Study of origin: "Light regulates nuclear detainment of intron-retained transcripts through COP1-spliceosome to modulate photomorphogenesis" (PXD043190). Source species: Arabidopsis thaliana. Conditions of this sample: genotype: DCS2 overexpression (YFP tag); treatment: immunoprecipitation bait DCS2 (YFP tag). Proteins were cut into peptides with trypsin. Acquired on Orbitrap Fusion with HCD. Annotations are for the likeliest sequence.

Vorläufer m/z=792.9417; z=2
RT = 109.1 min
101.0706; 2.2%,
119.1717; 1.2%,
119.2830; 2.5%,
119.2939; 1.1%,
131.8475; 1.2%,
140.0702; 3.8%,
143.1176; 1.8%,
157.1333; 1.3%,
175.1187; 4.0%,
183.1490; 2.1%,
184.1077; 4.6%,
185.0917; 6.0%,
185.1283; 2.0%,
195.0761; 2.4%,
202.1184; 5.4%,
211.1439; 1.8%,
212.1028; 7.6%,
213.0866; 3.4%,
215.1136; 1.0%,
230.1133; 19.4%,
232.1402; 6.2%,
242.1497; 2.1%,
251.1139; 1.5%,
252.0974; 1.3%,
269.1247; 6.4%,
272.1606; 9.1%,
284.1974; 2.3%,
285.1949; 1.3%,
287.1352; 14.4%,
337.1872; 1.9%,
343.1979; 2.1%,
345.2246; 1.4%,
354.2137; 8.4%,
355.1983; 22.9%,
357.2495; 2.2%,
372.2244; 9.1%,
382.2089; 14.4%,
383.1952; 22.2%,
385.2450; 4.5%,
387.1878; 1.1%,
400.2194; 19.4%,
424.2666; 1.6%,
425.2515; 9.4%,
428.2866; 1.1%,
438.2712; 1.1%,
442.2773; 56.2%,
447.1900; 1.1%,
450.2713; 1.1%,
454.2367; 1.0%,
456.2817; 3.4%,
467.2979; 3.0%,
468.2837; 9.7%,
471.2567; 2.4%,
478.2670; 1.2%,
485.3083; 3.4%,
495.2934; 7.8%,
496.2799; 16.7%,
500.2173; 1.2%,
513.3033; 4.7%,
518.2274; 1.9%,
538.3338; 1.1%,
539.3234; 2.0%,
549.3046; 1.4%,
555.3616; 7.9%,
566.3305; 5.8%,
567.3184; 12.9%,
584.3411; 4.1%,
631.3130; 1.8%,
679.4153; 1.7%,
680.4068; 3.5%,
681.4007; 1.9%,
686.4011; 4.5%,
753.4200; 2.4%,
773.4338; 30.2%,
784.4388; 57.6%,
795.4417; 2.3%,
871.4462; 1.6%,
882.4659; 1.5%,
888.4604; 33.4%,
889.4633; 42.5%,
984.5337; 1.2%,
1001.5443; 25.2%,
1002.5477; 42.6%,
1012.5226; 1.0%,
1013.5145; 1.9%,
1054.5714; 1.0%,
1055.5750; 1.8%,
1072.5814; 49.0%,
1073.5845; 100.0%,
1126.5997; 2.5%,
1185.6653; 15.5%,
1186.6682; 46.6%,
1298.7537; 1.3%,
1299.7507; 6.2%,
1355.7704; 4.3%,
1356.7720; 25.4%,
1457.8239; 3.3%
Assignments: 175.1187 = y1 | 232.1402 = y2 | 345.2246 = y3 | 442.2773 = y4 | 555.3616 = y5 | 686.4011 = y6 | 773.4338 = y7 | 888.4604 = y8 | 1001.5443 = y9 | 1072.5814 = y10 | 1185.6653 = y11 | 1298.7537 = y12 | 1355.7704 = y13 | 230.1133 = b2 | 287.1352 = b3 | 400.2194 = b4 | 513.3033 = b5 | 584.3411 = b6 | 215.1136 = y2-NH3 | 424.2666 = y4-H2O | 425.2515 = y4-NH3 | 538.3338 = y5-NH3 | 1054.5714 = y10-H2O | 212.1028 = b2-H2O | 213.0866 = b2-NH3 | 269.1247 = b3-H2O | 382.2089 = b4-H2O | 383.1952 = b4-NH3 | 495.2934 = b5-H2O | 496.2799 = b5-NH3 | 566.3305 = b6-H2O | 567.3184 = b6-NH3 | 679.4153 = b7-H2O | 1012.5226 = b10-H2O | 101.0706 = a1 | 202.1184 = a2 | 372.2244 = a4 | 485.3083 = a5 | 157.1333 = internal IA-CO | 183.1490 = internal IP-CO | 185.1283 = internal IA | 211.1439 = internal IP | 272.1606 = internal TGL | 284.1974 = internal GLI | 385.2450 = internal TGLI | 387.1878 = internal AIDS | 447.1900 = internal IDSM
Best candidate: QTGLIAIDSMIPIGR
Confidence: 99%
Not ruled out: nothing close
PTMs: none; Molecular formula: C69H121N19O21S; Calculated monoisotopic mass: 1583.8705 Da; Explained intensity: 51%; Cleavages seen: 13 of 14; Species: Arabidopsis thaliana; Order not shown by the fragments: Q1-T2